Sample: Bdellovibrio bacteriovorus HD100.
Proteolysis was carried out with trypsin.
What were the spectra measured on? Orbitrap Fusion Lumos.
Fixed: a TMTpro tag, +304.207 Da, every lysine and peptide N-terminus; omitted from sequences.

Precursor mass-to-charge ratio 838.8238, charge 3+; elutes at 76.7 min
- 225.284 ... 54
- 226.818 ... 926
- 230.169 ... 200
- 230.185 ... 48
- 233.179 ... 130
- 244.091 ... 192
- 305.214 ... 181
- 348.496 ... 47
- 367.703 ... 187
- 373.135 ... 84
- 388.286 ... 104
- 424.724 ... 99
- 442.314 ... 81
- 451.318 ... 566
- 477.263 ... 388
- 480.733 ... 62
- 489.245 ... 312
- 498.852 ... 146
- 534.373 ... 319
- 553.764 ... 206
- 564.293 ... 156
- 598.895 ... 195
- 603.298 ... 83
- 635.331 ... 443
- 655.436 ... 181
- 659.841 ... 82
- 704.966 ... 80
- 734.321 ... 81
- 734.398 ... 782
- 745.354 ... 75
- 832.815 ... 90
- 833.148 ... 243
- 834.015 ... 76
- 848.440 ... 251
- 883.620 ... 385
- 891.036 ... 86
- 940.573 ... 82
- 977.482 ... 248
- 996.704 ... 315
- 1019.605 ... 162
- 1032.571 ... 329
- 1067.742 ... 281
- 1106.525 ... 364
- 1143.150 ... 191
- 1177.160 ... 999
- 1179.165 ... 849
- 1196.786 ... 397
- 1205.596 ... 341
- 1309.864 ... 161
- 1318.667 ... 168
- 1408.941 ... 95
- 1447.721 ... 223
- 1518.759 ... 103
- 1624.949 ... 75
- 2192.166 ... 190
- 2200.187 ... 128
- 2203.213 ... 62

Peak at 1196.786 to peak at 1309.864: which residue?
The step is 113.078; leucine or isoleucine (L/I) has residue mass 113.084 and matches it.

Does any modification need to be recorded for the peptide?
No modifications to list.

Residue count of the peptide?
15 residues.

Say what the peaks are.
y1 +K 451.318, y2 +K 883.620, y2++ 442.314, y3 +L 996.704, y3++ 498.852, y4 +A 1067.742, y4++ 534.373, y5 +E 1196.786, y5++ 598.895, y6 +I 1309.864, y6++ 655.436, y7 +V 1408.941, y7++ 704.966, y9++ +EE 834.015, y10++ +N 891.036, y11++ +V 940.573, y13++ +SA 1019.605, b2 +GD 477.263, b3 +S 564.293, b4 +A 635.331, b5 +V 734.398, b6 +N 848.440, b7 +E 977.482, b8 +E 1106.525, b9 +V 1205.596, b10 +I 1318.667, b11 +E 1447.721, b12 +A 1518.759, b14++ +LK 1032.571, precursor-H2O+++ 832.815, precursor-NH3+++ 833.148, int(NE) 244.091, int(NEE) 373.135, intact tag 305.214

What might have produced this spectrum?
GDSAVNEEVIEALKK
Posterior probability: 99%
Not ruled out: none

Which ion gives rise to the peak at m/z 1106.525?
For m/z 1106.525, the assignment is b8: the first 8 residues (GDSAVNEE), charge 1+.

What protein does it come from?
Peptide ABC transporter, permease protein (Bd0358, Q6MQU8), residues 61 to 75.

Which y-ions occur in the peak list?
y1, y2, y3, y4, y5, y6, y7, y9, y10, y11 and y13.

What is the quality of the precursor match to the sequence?
Referenced to the computed m/z of 838.8247, the error is -1.1 ppm.